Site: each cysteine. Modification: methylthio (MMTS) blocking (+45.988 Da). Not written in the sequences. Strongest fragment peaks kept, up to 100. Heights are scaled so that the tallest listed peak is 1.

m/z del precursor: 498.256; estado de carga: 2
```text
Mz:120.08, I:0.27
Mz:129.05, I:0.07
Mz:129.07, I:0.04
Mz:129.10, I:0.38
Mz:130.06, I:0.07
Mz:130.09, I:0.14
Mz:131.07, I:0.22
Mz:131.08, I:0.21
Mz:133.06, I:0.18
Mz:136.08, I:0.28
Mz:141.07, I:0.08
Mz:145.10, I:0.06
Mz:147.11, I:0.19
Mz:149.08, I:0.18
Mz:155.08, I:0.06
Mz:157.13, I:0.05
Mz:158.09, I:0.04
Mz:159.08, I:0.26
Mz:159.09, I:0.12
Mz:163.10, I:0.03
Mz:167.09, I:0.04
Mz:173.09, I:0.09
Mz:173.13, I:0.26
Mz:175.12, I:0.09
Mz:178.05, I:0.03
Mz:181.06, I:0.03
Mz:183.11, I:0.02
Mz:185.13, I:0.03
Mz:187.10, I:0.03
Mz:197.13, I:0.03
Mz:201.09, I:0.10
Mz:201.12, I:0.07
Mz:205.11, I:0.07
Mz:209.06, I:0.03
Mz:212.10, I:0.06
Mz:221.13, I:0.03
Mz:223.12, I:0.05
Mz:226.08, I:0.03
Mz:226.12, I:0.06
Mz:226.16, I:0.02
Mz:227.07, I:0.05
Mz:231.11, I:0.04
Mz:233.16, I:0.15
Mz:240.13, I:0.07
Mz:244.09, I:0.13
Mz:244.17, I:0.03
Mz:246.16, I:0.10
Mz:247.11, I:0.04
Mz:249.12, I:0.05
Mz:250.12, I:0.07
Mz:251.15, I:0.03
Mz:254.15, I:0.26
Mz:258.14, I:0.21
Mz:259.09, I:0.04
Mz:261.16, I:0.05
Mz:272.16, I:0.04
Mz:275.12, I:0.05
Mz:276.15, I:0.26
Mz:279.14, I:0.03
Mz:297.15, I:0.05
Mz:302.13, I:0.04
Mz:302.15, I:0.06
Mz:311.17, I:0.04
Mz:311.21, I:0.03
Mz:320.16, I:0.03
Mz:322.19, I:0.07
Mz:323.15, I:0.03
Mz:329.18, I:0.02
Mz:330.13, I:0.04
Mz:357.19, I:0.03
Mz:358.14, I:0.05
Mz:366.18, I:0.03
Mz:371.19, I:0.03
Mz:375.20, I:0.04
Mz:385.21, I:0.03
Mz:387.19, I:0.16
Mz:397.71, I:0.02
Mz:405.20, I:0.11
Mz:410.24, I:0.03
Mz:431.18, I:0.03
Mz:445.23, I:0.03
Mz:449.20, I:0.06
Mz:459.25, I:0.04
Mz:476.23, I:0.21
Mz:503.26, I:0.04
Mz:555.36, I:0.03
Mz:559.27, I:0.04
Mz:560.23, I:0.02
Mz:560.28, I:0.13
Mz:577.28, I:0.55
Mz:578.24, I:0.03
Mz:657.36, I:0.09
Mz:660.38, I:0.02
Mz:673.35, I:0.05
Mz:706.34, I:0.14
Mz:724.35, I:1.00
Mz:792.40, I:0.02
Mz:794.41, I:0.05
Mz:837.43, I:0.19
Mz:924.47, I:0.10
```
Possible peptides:
1) ASIFTAEEK: 0.99
Calculated mass: 994.4971 Da
Share of listed intensity explained: 63%
Precursor neutral mass: 994.497 Da
Termini: one end was not made by the enzyme
Annotated peaks:
120.08: immonium F
129.10: y1-H2O
130.09: y1-NH3
131.08: a2
141.07: b2-H2O
145.10: internal-TA-CO
147.11: y1
155.08: internal-TA-H2O
159.08: b2
173.09: internal-TA
173.13: internal-SI-CO
183.11: internal-SI-H2O
201.09: internal-AE
201.12: internal-SI
221.13: internal-FT-CO
231.11: internal-FT-H2O
233.16: internal-IF-CO
244.17: a3
249.12: internal-FT
254.15: b3-H2O
258.14: y2-H2O
259.09: internal-EE
261.16: internal-IF
272.16: b3
276.15: y2
302.13: internal-TAE
320.16: internal-FTA
330.13: internal-AEE
387.19: y3-H2O
405.20: y3
431.18: internal-TAEE
449.20: internal-FTAE
476.23: y4
559.27: y5-H2O
577.28: y5
706.34: y6-H2O
724.35: y6
837.43: y7
924.47: y8

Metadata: The sample comes from Marchantia polymorpha. For digestion, trypsin was used. The spectra come from Orbitrap Exploris 480, and fragmentation was by HCD.